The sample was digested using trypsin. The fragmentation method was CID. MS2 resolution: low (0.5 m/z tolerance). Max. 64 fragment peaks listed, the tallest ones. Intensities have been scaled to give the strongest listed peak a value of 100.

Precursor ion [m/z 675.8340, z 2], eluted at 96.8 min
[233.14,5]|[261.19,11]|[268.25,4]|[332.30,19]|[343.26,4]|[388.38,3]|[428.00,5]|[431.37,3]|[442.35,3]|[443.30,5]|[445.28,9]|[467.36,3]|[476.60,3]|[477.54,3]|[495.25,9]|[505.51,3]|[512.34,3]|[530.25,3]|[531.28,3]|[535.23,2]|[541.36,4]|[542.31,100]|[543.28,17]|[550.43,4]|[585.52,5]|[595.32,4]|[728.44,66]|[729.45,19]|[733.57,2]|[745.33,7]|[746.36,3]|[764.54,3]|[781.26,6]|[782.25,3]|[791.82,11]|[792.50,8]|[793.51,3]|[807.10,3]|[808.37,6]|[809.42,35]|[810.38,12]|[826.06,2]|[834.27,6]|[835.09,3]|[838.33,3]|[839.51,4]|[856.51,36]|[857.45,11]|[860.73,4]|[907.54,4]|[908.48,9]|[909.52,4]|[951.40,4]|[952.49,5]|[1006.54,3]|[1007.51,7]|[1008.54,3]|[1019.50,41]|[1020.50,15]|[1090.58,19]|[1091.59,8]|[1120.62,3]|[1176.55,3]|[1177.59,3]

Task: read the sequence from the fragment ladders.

The precursor appears at m/z 675.8340 with charge 2+; its neutral mass is 1349.653 Da.

The y series goes from the C-terminus, and its starting value is water plus a proton (19.018):
y? 388.38: +369.36 = residues not identified by this step
y? 445.28: +56.90 = G
y? 542.31: +97.03 = P
y? 728.44: +186.13 = W
y? 856.51: +128.07 = K/Q
y? 1019.50: +162.99 = Y
y? 1090.58: +71.08 = A
Going from the last y ion to the whole peptide (MH+): 260.08 = a gap that fits E + M, or F + L/I, or L/I + M(+15.99), or P + Y (order open)

b series, reading in from the N-terminus, initial value a proton (1.007):
b2 261.19: +260.18 = a gap that fits E + M, or F + L/I, or L/I + M(+15.99), or P + Y (order open)
b3 332.30: +71.11 = A
b4 495.25: +162.95 = Y
b6 809.42: +314.17 = a gap that fits K/Q + W (order open)
b? 1176.55: +367.13 = residues not identified by this step
The whole peptide (MH+ - H2O) lies 156.10 above the last b ion, matching R

Across the two ladders, b 1176.55 to the complement of y 388.38: 213.26 = a gap that fits G + R, or N + V (order open)

Combined: (260.18 Da)AY(K/Q)WPG(213.26 Da)R. These steps give only the mass of each gap.

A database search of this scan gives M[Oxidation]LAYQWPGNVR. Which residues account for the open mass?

260.18: M[Oxidation]L, 260.119 by calculation
213.26: NV, 213.111 by calculation
The peptide's calculated mass is 1349.655 Da.

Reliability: 99%
Assignments: 233.14: a2; 261.19: b2; 332.30: b3; 388.38: y3; 445.28: y4; 467.36: a4; 495.25: b4; 542.31: y5; 543.28: y5 isotope; 595.32: a5; 728.44: y6; 729.45: y6 isotope; 792.50: b6-NH3; 793.51: b6-NH3 isotope; 809.42: b6; 810.38: b6 isotope; 839.51: y7-NH3; 856.51: y7; 857.45: y7 isotope; 1019.50: y8; 1020.50: y8 isotope; 1090.58: y9; 1091.59: y9 isotope; 1176.55: b10; 1177.59: b10 isotope